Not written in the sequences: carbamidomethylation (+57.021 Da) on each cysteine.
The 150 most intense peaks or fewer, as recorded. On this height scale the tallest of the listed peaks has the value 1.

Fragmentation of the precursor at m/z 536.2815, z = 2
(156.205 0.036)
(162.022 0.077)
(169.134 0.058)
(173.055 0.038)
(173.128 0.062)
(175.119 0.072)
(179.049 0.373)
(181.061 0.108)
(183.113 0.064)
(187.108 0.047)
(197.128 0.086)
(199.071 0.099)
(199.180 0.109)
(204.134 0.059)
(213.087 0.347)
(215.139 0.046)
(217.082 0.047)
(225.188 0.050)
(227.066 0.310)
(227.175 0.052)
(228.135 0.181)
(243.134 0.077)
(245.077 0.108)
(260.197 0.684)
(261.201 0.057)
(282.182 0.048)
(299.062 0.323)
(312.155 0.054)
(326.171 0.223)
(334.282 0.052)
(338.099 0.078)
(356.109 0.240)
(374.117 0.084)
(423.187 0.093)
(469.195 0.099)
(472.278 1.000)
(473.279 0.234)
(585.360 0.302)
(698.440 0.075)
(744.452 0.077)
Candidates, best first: {"EDELLPDIK": 0.99}
Modifications: none; Formula: C47H78N10O18; Calculated mass: 1070.5496 Da; Precursor mass error: -1.0 ppm; Share of listed intensity explained: 66%; Bond coverage: 5 of 8; Protein match: FAD-binding domain-containing protein (THAPSDRAFT_22671, B8C2G9)
Labelled peaks: 199.180 = int LL-CO, 213.087 = int PD, 215.139 = int EL-CO, 217.082 = a2, 227.066 = b2-H2O, 227.175 = int LL, 243.134 = int EL, 245.077 = b2, 260.197 = y2, 261.201 = y2 isotope, 326.171 = int LPD, 356.109 = b3-H2O, 374.117 = b3, 469.195 = b4-H2O, 472.278 = y4, 473.279 = y4 isotope, 585.360 = y5, 698.440 = y6

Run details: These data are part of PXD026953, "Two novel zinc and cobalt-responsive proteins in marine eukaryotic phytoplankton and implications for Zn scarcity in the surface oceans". The sample: organism: Thalassiosira pseudonana; strain: CCMP1335; material: whole cells; treatment: cobalt added (no zinc); time: log phase; medium: EDTA-buffered trace metal seawater medium. Protein cleavage by trypsin. Instrument: Q Exactive.